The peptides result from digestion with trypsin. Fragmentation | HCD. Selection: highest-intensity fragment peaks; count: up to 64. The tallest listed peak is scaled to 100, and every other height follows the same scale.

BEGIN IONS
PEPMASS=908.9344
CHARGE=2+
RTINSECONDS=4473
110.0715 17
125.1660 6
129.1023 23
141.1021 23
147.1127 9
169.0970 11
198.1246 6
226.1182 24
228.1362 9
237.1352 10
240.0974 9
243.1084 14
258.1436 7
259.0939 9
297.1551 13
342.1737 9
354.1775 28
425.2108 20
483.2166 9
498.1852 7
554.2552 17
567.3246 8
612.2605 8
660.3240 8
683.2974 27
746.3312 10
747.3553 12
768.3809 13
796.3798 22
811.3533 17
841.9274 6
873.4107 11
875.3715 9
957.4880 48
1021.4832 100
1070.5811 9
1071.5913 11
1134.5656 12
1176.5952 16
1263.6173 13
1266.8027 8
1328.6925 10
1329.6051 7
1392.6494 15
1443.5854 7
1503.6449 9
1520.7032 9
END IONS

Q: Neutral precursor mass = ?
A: Subtract 1.00728 from the m/z and multiply the result by 2: 1815.854 Da.

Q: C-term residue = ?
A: Lysine (K)

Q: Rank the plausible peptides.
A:
#1 APQQEELPLSSDM(ox)VEK: 99%

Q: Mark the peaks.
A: 129.1023 y1-18 | 141.1021 a2 | 147.1127 y1 | 169.0970 b2 | 198.1246 int(PQ-28) | 226.1182 int(PQ) | 258.1436 y2-18 | 259.0939 int(EE) | 297.1551 b3 | 354.1775 int(PQQ) | 425.2108 b4 | 483.2166 int(PQQE) | 554.2552 b5 | 612.2605 int(PQQEE) | 683.2974 b6 | 768.3809 a7 | 796.3798 b7 | 811.3533 y7 | 873.4107 y15^2 | 957.4880 y9-64 | 1021.4832 y9 | 1134.5656 y10 | 1263.6173 y11 | 1392.6494 y12 | 1520.7032 y13

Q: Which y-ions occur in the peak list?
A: y1, y7, y9, y10, y11, y12, y13 and y15.

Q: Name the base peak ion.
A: The ion y9 gives the peak at m/z 1021.4832; it corresponds to the last 9 residues (PLSSDMVEK), charge 1+.